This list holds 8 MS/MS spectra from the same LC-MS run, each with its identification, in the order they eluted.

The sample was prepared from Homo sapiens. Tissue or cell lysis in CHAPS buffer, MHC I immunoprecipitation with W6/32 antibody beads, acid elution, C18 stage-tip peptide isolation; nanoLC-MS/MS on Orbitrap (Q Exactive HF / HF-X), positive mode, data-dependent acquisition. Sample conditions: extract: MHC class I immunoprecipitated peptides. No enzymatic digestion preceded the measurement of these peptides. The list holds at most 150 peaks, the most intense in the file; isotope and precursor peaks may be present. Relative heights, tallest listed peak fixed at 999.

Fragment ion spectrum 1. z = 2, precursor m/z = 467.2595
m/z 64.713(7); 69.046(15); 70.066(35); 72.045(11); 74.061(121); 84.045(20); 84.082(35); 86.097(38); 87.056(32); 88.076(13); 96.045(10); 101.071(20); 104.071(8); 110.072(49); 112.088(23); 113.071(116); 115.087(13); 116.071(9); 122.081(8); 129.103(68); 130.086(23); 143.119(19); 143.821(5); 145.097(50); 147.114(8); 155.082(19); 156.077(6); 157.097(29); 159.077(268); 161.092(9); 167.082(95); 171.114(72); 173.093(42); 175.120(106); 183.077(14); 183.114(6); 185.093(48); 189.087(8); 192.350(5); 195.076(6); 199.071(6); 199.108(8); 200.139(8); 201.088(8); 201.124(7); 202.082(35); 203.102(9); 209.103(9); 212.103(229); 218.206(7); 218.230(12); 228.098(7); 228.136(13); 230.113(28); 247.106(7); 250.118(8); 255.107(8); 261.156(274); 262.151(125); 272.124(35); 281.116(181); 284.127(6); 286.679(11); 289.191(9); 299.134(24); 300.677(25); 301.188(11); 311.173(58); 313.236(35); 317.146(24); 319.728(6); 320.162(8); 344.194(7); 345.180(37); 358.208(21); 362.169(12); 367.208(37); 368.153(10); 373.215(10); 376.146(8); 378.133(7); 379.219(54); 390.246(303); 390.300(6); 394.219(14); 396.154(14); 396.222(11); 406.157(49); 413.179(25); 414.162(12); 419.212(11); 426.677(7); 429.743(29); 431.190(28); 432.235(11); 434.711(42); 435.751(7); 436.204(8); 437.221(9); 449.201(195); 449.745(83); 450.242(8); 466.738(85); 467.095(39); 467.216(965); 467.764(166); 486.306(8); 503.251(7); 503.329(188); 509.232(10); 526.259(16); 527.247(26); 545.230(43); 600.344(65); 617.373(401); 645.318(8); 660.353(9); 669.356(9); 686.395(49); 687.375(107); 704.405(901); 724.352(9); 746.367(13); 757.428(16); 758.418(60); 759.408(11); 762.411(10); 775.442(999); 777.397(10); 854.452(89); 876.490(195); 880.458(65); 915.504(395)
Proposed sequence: GTASNIKSR
Assignment confidence: secure
Protein match: Eukaryotic peptide chain release factor subunit 1 (ETF1, P62495)
Interpreted peaks: {"175.12": "y1", "262.15": "y2", "390.25": "y3", "503.33": "y4", "617.37": "y5", "704.41": "y6", "775.44": "y7", "876.49": "y8", "159.08": "b2", "230.11": "b3", "317.15": "b4", "431.19": "b5", "373.22": "y3-NH3", "486.31": "y4-NH3", "600.34": "y5-NH3", "300.68": "y5-NH3^2", "686.40": "y6-H2O", "687.38": "y6-NH3", "344.19": "y6-NH3^2", "757.43": "y7-H2O", "758.42": "y7-NH3", "379.22": "y7-H2O^2", "429.74": "y8-H2O^2", "212.10": "b3-H2O", "299.13": "b4-H2O", "413.18": "b5-H2O", "414.16": "b5-NH3", "526.26": "b6-H2O", "527.25": "b6-NH3", "145.10": "internal TA-CO", "155.08": "internal TA-H2O", "173.09": "internal TA", "200.14": "internal NI-CO", "202.08": "internal SN", "228.14": "internal NI", "74.06": "immonium T", "84.08": "immonium K-NH3", "86.10": "immonium L/I", "87.06": "immonium N", "112.09": "immonium R-NH3"}

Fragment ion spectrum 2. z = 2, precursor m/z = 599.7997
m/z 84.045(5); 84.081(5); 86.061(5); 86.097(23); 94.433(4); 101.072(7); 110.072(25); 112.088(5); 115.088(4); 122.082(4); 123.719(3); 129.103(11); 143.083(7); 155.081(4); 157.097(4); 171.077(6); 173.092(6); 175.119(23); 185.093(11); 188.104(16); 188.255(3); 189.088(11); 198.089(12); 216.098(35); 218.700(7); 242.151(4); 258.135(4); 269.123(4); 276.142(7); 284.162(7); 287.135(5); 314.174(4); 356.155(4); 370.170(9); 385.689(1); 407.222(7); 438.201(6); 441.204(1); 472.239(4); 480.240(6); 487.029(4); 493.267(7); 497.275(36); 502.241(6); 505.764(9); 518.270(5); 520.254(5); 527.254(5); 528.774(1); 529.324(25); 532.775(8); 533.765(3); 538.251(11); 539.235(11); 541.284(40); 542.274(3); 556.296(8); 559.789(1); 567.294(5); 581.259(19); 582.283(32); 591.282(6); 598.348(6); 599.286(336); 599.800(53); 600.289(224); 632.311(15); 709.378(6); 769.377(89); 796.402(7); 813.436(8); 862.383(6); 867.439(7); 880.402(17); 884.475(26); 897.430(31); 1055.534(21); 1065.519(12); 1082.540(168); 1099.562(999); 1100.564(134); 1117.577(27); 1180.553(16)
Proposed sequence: STLQHNNQTR
Assignment confidence: probable
Protein match: DNA-(apurinic or apyrimidinic site) endonuclease 2 (APEX2, Q9UBZ4)
Interpreted peaks: {"175.12": "y1", "518.27": "y4", "632.31": "y5", "769.38": "y6", "897.43": "y7", "505.76": "y8^2", "189.09": "b2", "567.29": "b5", "880.40": "y7-NH3", "171.08": "b2-H2O", "284.16": "b3-H2O", "591.28": "precursor-NH3^2", "599.80": "precursor^2", "84.05": "immonium Q-NH3", "86.10": "immonium L/I", "101.07": "immonium Q", "110.07": "immonium H", "112.09": "immonium R-NH3"}

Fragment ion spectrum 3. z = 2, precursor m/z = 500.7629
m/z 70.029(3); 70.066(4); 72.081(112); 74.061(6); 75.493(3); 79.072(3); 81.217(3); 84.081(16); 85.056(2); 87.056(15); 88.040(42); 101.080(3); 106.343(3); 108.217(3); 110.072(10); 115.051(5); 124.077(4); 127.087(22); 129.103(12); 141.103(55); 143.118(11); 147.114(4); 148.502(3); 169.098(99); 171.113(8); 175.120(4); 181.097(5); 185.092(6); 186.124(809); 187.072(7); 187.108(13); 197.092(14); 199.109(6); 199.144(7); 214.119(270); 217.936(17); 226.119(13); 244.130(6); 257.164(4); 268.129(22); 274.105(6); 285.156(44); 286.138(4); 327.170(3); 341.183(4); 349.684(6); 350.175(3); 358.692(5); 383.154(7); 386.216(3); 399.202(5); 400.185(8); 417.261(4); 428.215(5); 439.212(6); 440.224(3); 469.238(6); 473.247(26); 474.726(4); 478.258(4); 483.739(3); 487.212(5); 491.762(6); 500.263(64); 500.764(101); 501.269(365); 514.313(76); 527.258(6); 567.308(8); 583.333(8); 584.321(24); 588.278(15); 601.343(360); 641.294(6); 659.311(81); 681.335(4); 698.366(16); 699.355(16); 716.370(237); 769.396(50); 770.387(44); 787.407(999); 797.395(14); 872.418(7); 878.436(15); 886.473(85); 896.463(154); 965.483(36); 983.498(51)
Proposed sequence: NVADSPRNK
Assignment confidence: secure
Protein match: Translocating chain-associated membrane protein 1 (TRAM1, Q15629)
Interpreted peaks: {"147.11": "y1", "417.26": "y3", "514.31": "y4", "601.34": "y5", "716.37": "y6", "358.69": "y6^2", "787.41": "y7", "886.47": "y8", "214.12": "b2", "285.16": "b3", "400.19": "b4", "487.21": "b5", "129.10": "y1-H2O", "244.13": "y2-NH3", "583.33": "y5-H2O", "584.32": "y5-NH3", "698.37": "y6-H2O", "349.68": "y6-H2O^2", "350.18": "y6-NH3^2", "769.40": "y7-H2O", "770.39": "y7-NH3", "197.09": "b2-NH3", "268.13": "b3-NH3", "383.15": "b4-NH3", "87.06": "a1", "186.12": "a2", "257.16": "a3", "491.76": "precursor-H2O^2", "500.76": "precursor^2", "143.12": "internal VA-CO", "171.11": "internal VA", "185.09": "internal SP", "187.07": "internal AD", "274.11": "internal ADS", "286.14": "internal VAD", "70.07": "immonium P", "72.08": "immonium V", "84.08": "immonium K-NH3", "88.04": "immonium D"}

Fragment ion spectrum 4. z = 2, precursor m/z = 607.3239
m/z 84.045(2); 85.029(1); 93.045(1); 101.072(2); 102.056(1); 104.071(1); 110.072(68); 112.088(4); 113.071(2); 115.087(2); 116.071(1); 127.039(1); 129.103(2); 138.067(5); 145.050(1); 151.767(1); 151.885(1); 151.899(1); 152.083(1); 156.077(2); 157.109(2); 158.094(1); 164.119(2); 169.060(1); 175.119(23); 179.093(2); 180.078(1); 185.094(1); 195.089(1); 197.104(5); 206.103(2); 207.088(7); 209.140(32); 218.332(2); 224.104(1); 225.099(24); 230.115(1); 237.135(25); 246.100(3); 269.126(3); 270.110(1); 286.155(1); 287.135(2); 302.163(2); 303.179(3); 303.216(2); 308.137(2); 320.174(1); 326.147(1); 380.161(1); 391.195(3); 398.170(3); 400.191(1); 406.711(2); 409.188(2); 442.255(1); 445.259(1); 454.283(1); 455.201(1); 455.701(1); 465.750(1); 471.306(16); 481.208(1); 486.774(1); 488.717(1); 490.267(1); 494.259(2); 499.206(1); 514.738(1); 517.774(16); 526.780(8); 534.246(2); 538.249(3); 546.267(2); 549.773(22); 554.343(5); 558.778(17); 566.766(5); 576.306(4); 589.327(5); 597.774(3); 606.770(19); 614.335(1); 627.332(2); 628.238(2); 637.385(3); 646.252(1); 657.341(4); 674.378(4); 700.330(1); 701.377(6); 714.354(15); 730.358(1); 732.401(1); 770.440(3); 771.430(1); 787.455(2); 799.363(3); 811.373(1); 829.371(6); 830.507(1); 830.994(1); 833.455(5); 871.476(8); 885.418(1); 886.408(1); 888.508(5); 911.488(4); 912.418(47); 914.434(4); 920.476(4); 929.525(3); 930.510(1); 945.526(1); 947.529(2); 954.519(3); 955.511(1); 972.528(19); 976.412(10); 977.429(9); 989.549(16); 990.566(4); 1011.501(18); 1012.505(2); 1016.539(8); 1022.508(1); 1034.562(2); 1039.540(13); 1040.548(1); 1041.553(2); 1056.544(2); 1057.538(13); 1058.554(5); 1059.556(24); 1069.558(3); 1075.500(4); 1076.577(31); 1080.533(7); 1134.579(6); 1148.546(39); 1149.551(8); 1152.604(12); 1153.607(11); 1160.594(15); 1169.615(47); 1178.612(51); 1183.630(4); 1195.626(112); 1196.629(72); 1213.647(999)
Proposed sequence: HSTTLTNRQR
Assignment confidence: probable
Protein match: DNA-binding protein RFXANK (RFXANK, O14593)
Interpreted peaks: {"175.12": "y1", "303.18": "y2", "787.46": "y6", "888.51": "y7", "989.55": "y8", "1076.58": "y9", "225.10": "b2", "326.15": "b3", "157.11": "y1-H2O", "158.09": "y1-NH3", "286.16": "y2-NH3", "442.26": "y3-NH3", "657.34": "y5-NH3", "871.48": "y7-NH3", "972.53": "y8-NH3", "1059.56": "y9-NH3", "207.09": "b2-H2O", "308.14": "b3-H2O", "409.19": "b4-H2O", "1022.51": "b9-NH3", "197.10": "a2", "1213.65": "precursor", "84.05": "immonium Q-NH3", "101.07": "immonium Q", "110.07": "immonium H", "112.09": "immonium R-NH3"}

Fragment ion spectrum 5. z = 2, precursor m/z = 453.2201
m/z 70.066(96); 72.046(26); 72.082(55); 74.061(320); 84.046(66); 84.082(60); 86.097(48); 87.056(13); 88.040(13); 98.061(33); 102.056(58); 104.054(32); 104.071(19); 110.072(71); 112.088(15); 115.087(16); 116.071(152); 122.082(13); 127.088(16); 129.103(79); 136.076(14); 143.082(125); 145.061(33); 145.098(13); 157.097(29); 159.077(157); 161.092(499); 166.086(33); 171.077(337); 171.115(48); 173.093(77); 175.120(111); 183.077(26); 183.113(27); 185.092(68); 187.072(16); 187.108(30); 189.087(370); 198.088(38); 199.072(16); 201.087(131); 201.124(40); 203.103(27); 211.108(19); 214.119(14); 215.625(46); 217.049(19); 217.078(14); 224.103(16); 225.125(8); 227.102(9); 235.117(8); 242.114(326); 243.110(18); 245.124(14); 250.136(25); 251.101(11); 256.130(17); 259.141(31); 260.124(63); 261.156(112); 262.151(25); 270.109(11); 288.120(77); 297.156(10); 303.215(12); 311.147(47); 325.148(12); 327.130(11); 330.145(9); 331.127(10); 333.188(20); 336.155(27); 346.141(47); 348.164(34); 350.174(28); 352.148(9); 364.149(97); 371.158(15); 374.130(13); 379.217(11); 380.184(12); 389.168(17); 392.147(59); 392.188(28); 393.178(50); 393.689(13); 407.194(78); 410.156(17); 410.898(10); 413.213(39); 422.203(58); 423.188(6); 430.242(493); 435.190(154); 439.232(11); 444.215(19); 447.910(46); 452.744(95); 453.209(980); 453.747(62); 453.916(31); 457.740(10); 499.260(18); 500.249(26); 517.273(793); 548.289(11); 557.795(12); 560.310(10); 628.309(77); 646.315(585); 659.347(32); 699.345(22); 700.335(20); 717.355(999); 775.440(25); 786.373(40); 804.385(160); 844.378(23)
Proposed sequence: TSAESPASR
Assignment confidence: secure
Protein match: Transcriptional repressor p66-alpha (GATAD2A, Q86YP4)
Interpreted peaks: {"175.12": "y1", "262.15": "y2", "333.19": "y3", "430.24": "y4", "215.63": "y4^2", "517.27": "y5", "259.14": "y5^2", "646.32": "y6", "717.36": "y7", "804.39": "y8", "189.09": "b2", "260.12": "b3", "389.17": "b4", "245.12": "y2-NH3", "413.21": "y4-NH3", "499.26": "y5-H2O", "500.25": "y5-NH3", "250.14": "y5-H2O^2", "628.31": "y6-H2O", "699.35": "y7-H2O", "700.34": "y7-NH3", "350.17": "y7-H2O^2", "786.37": "y8-H2O", "393.69": "y8-H2O^2", "171.08": "b2-H2O", "242.11": "b3-H2O", "371.16": "b4-H2O", "74.06": "a1", "161.09": "a2", "444.22": "precursor-H2O^2", "157.10": "internal SP-CO", "159.08": "internal SA", "173.09": "internal AE-CO", "183.08": "internal AE-H2O", "185.09": "internal SP", "201.09": "internal AE", "256.13": "internal SPA", "270.11": "internal SAE-H2O", "288.12": "internal SAE", "70.07": "immonium P", "84.05": "immonium E-H2O", "102.06": "immonium E", "112.09": "immonium R-NH3"}

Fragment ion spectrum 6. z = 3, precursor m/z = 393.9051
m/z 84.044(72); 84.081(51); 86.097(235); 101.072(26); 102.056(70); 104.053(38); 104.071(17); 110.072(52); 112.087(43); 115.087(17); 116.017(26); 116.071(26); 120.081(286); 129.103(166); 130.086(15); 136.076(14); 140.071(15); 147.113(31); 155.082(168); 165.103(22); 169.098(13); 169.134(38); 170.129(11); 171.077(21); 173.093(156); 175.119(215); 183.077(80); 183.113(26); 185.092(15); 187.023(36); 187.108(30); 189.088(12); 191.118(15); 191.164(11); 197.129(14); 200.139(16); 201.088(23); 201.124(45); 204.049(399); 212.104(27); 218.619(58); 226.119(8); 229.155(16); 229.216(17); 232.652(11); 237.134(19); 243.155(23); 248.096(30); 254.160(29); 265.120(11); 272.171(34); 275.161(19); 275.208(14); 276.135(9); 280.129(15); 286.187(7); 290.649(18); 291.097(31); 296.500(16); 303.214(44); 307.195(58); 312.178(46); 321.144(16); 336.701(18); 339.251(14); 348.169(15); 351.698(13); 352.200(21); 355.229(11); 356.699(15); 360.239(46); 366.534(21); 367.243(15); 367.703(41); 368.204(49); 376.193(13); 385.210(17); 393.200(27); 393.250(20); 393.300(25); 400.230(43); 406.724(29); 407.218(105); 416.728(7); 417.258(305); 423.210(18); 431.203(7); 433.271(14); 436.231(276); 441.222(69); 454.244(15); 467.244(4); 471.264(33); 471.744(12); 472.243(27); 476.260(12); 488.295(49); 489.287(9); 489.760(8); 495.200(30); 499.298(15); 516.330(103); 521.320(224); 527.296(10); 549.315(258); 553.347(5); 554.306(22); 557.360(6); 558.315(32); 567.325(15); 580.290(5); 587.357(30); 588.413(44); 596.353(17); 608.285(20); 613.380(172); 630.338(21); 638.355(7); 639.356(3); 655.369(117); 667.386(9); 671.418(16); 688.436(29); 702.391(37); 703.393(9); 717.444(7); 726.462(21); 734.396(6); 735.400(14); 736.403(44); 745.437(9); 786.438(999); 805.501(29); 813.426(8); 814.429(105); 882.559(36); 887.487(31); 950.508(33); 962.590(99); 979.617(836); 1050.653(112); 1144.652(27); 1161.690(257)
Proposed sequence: EAPRIPVNKR
Assignment confidence: secure
Protein match: Period circadian protein homolog 3 (PER3, P56645)
Interpreted peaks: {"175.12": "y1", "303.21": "y2", "417.26": "y3", "516.33": "y4", "613.38": "y5", "307.20": "y5^2", "726.46": "y6", "882.56": "y7", "979.62": "y8", "1050.65": "y9", "201.09": "b2", "454.24": "b4", "567.33": "b5", "286.19": "y2-NH3", "400.23": "y3-NH3", "499.30": "y4-NH3", "596.35": "y5-NH3", "433.27": "y7-NH3^2", "962.59": "y8-NH3", "183.08": "b2-H2O", "280.13": "b3-H2O", "436.23": "b4-H2O", "218.62": "b4-H2O^2", "549.32": "b5-H2O", "275.16": "b5-H2O^2", "745.44": "b7-H2O", "102.06": "a1", "173.09": "a2", "169.10": "internal AP", "169.13": "internal PV-CO", "197.13": "internal PV", "254.16": "internal PR", "367.24": "internal PRI", "84.04": "immonium E-H2O", "84.08": "immonium K-NH3", "86.10": "immonium L/I", "112.09": "immonium R-NH3"}

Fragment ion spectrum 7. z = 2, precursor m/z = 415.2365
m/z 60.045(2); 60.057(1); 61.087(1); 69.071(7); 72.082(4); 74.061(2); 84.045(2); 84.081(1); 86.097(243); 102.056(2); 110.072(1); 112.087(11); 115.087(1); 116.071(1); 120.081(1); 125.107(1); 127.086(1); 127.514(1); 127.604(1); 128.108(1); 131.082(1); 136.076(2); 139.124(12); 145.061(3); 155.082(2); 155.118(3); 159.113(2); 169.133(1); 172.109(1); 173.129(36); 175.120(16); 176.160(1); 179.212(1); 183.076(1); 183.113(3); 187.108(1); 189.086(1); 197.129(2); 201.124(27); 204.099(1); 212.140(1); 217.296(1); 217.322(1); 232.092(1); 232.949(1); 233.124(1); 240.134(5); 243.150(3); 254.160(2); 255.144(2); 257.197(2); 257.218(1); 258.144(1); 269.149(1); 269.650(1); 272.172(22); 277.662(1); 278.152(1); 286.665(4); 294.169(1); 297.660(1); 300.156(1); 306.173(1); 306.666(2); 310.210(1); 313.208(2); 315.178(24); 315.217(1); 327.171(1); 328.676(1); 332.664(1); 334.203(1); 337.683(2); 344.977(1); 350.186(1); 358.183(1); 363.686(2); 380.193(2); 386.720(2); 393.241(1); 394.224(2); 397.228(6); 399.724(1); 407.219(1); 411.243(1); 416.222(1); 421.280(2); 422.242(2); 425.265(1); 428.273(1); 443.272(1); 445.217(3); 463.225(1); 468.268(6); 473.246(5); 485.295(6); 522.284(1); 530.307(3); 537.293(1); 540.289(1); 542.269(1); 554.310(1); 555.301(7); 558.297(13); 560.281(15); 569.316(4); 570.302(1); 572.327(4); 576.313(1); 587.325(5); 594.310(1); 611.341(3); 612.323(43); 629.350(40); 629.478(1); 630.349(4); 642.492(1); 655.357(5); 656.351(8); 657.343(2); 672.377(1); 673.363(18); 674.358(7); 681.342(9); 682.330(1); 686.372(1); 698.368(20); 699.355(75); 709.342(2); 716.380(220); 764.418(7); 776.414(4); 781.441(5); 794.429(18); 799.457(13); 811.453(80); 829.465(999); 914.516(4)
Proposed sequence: ISGSGRPR
Assignment confidence: secure
Protein match: HIRA-interacting protein 3 (HIRIP3, Q9BW71)
Interpreted peaks: {"175.12": "y1", "272.17": "y2", "428.27": "y3", "485.30": "y4", "243.15": "y4^2", "572.33": "y5", "286.67": "y5^2", "629.35": "y6", "315.18": "y6^2", "716.38": "y7", "201.12": "b2", "258.14": "b3", "558.30": "b6", "655.36": "b7", "254.16": "y2-H2O", "255.14": "y2-NH3", "411.24": "y3-NH3", "468.27": "y4-NH3", "555.30": "y5-NH3", "277.66": "y5-H2O^2", "278.15": "y5-NH3^2", "611.34": "y6-H2O", "612.32": "y6-NH3", "306.17": "y6-H2O^2", "306.67": "y6-NH3^2", "698.37": "y7-H2O", "699.36": "y7-NH3", "183.11": "b2-H2O", "240.13": "b3-H2O", "540.29": "b6-H2O", "173.13": "a2", "530.31": "a6", "829.47": "precursor", "145.06": "internal SG", "232.09": "internal SGS", "358.18": "internal GSGR", "60.05": "immonium S", "86.10": "immonium L/I", "112.09": "immonium R-NH3", "630.35": "y6 M+1"}

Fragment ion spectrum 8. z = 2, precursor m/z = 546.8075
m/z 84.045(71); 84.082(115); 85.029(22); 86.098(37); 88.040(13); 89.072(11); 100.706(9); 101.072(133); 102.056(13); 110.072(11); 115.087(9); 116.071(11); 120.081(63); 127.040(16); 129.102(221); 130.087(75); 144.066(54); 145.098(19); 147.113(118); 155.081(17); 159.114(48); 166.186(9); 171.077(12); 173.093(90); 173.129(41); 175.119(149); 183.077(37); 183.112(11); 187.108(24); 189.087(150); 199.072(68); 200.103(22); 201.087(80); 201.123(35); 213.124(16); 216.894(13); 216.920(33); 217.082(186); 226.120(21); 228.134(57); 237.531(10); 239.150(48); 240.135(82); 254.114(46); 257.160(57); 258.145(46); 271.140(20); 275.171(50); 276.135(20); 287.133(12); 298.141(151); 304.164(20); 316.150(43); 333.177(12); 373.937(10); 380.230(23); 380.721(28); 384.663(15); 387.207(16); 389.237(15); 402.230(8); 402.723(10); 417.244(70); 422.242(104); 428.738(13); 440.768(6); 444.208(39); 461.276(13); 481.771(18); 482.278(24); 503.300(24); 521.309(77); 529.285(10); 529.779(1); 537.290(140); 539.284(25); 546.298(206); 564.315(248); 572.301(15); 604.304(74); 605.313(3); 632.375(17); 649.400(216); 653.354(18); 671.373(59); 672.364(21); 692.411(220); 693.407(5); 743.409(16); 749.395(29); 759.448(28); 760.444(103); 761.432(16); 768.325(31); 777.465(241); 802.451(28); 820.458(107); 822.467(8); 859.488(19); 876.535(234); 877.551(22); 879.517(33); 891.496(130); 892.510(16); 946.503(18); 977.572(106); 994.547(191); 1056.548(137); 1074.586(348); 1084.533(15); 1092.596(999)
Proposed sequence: DTVQKVFQK
Assignment confidence: secure
Protein match: Condensin-2 complex subunit G2 (NCAPG2, Q86XI2)
Interpreted peaks: {"147.11": "y1", "275.17": "y2", "422.24": "y3", "521.31": "y4", "649.40": "y5", "777.47": "y6", "389.24": "y6^2", "876.54": "y7", "977.57": "y8", "217.08": "b2", "316.15": "b3", "444.21": "b4", "572.30": "b5", "671.37": "b6", "946.50": "b8", "129.10": "y1-H2O", "130.09": "y1-NH3", "257.16": "y2-H2O", "258.15": "y2-NH3", "503.30": "y4-H2O", "632.38": "y5-NH3", "760.44": "y6-NH3", "380.72": "y6-NH3^2", "859.49": "y7-NH3", "199.07": "b2-H2O", "298.14": "b3-H2O", "653.35": "b6-H2O", "88.04": "a1", "189.09": "a2", "84.05": "immonium Q-NH3", "84.08": "immonium K-NH3", "101.07": "immonium Q", "120.08": "immonium F"}